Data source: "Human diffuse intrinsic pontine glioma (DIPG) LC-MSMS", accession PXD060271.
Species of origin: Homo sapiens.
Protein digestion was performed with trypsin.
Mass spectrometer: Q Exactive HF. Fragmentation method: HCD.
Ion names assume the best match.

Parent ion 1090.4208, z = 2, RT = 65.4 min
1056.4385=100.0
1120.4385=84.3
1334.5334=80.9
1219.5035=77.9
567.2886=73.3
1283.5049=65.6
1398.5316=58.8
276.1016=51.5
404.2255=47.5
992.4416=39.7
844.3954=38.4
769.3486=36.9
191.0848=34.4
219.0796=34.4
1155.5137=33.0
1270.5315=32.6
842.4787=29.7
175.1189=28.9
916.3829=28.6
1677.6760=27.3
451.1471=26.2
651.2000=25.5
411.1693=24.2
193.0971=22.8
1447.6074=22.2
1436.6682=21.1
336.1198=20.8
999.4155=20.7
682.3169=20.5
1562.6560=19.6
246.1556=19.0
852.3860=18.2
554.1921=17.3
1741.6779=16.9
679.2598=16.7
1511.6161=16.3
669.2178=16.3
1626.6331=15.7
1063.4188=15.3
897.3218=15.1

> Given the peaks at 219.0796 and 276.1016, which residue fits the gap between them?
The separation is 57.0220, consistent with glycine (G) at residue mass 57.0215.

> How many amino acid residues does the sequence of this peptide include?
Residues: 19.

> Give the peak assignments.
m/z 175.1189: y1 +R
m/z 246.1556: y2 +A
m/z 404.2255: y4 +GT
m/z 567.2886: y5 +Y
m/z 682.3169: y6 +D
m/z 769.3486: y7 +S
m/z 916.3829: y8 +M[+15.9949]
m/z 1063.4188: y9 +M[+15.9949]
m/z 1120.4385: y10 +G
m/z 1283.5049: y11 +Y
m/z 1398.5316: y12 +D
m/z 1511.6161: y13 +L
m/z 1626.6331: y14 +D
m/z 1741.6779: y15 +D
m/z 219.0796: b2 +SM
m/z 276.1016: b3 +G
m/z 554.1921: b5 +YD
m/z 669.2178: b6 +D
m/z 897.3218: b8 +LD
m/z 852.3860: y8-CH4SO
m/z 999.4155: y9-CH4SO
m/z 1056.4385: y10-CH4SO
m/z 1219.5035: y11-CH4SO
m/z 1334.5334: y12-CH4SO
m/z 1447.6074: y13-CH4SO
m/z 1677.6760: y15-CH4SO
m/z 191.0848: a2
m/z 336.1198: internal GYD
m/z 451.1471: internal GYDD

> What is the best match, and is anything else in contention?
SMGYDDLDYGM[+15.9949]M[+15.9949]SDYGTAR
Confidence in the match: almost certain
Competing matches: -

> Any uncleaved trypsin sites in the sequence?
None.